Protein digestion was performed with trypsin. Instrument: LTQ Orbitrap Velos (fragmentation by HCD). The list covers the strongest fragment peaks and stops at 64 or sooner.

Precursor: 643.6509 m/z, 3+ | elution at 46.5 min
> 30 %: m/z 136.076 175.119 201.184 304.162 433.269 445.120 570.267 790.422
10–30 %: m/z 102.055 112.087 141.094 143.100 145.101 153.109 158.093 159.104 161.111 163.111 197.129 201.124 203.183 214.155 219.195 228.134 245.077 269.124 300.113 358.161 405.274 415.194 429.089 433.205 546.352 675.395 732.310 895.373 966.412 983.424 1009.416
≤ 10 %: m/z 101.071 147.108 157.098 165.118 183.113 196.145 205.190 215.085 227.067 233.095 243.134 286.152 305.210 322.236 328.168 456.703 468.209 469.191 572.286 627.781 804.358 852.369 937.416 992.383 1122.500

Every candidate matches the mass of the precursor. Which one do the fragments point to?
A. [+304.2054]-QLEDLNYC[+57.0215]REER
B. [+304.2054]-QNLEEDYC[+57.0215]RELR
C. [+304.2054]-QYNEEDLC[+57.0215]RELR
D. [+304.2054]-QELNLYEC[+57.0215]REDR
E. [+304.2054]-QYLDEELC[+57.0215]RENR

Answer: A ([+304.2054]-QLEDLNYC[+57.0215]REER). A count of matched b and y ions gives 10 for A, 2 for B, 2 for C, 4 for D and 2 for E.

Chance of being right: 99%
Marked peaks:
mz,ion
175.119,y1
304.162,y2
433.205,y3
456.703,y6++
570.267,y8++
627.781,y9++
433.269,b1
546.352,b2
675.395,b3
790.422,b4
158.093,y1-NH3
286.152,y2-H2O
415.194,y3-H2O
732.310,y5-NH3
895.373,y6-NH3
1009.416,y7-NH3
1122.500,y8-NH3
405.274,a1
227.067,int(ED-H2O)
228.134,int(LN)
243.134,int(LE)
245.077,int(ED)
358.161,int(LED)
101.071,immonium Q
102.055,immonium E
112.087,immonium R-NH3
136.076,immonium Y
305.210,intact tag